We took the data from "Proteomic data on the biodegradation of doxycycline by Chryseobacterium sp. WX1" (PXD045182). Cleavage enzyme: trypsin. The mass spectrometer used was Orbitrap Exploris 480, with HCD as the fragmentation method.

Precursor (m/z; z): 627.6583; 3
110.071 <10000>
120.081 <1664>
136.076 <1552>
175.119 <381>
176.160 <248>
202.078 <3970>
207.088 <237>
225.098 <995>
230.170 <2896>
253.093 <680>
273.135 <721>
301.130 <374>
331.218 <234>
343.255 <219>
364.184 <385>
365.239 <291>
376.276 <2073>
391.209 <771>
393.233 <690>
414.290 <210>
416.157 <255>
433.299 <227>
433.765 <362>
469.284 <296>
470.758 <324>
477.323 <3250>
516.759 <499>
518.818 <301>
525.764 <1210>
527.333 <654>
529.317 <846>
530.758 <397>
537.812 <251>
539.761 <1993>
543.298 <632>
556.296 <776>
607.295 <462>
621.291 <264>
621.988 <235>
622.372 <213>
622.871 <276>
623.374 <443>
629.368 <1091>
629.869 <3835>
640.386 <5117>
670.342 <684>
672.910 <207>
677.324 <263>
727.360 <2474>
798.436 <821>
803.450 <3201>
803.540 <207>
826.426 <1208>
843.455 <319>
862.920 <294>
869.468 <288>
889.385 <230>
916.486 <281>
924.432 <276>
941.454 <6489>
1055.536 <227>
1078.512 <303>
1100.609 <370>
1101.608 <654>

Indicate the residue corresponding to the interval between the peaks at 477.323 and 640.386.
The step is 163.063; tyrosine (Y) has residue mass 163.063 and matches it.

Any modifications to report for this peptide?
Yes, it carries a TMT 6/10/11-plex tag on the N-terminus and a TMT 6/10/11-plex tag on K11.

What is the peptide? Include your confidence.
(+229.16)-YYNGVDHYYTK(+229.16)
Estimated probability: 0.99

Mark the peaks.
[(110.071, "imm(H)"), (136.076, "imm(Y)"), (225.098, "int. DH-CO"), (230.170, "cleaved tag"), (253.093, "int. DH"), (273.135, "int. HY-CO"), (301.130, "int. HY"), (365.239, "a(1)"), (376.276, "y(1)"), (393.233, "b(1)"), (416.157, "int. DHY"), (470.758, "y(5) 2+"), (477.323, "y(2)"), (530.758, "b(7)-H2O 2+"), (539.761, "b(7) 2+"), (556.296, "b(2)"), (621.291, "b(8) 2+"), (621.988, "parent-NH3 3+"), (622.372, "y(3)-H2O"), (640.386, "y(3)"), (670.342, "b(3)"), (727.360, "b(4)"), (798.436, "a(5)"), (803.450, "y(4)"), (826.426, "b(5)"), (924.432, "b(6)-NH3"), (941.454, "b(6)"), (1055.536, "y(6)"), (1078.512, "b(7)")]

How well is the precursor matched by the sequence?
Theory gives m/z 627.6576; the error is then +1.1 ppm.

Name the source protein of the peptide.
MACPF domain-containing protein (EU348_01715, A0A411DHT5, Chryseobacterium indologenes), residues 372 to 382.